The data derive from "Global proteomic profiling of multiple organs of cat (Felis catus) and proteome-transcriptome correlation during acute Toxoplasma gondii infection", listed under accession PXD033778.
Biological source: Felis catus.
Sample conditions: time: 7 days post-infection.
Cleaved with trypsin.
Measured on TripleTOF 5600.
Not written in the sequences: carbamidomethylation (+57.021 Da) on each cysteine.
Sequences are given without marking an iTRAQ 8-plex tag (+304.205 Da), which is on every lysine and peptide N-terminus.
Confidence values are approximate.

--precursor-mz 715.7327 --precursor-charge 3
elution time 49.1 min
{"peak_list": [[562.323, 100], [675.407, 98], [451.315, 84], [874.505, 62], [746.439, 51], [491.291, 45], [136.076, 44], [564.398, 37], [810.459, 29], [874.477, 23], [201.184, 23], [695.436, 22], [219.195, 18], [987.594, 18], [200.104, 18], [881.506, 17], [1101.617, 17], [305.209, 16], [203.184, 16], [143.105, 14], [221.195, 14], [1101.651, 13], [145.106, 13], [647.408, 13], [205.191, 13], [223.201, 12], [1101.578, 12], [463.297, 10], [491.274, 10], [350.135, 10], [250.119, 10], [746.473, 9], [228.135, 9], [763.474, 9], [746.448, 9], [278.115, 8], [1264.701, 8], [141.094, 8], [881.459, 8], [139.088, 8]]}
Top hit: WAIAQLNYADMLK 0.99
PTMs: only the fixed ones
Error: -7.0 ppm
Share of listed intensity explained: 69%
Protein: AAA+ ATPase domain-containing protein (DYNC1H1, A0ABI7XU61)
Position in protein: 3395-3407
Stretches of unproven order: none
Peak assignments:
y1+	451.32
y2+	564.40
y3+	695.44
y4+	810.46
y5+	881.51
b1+	491.29
b2+	562.32
b3+	675.41
b4+	746.45
b5+	874.51
b6+	987.59
b7+	1101.65
b8+	1264.70
a1+	463.30
a3+	647.41
AQ internal	200.10
LN internal	228.14
YAD internal	350.14
imm. Y	136.08
whole tag	305.21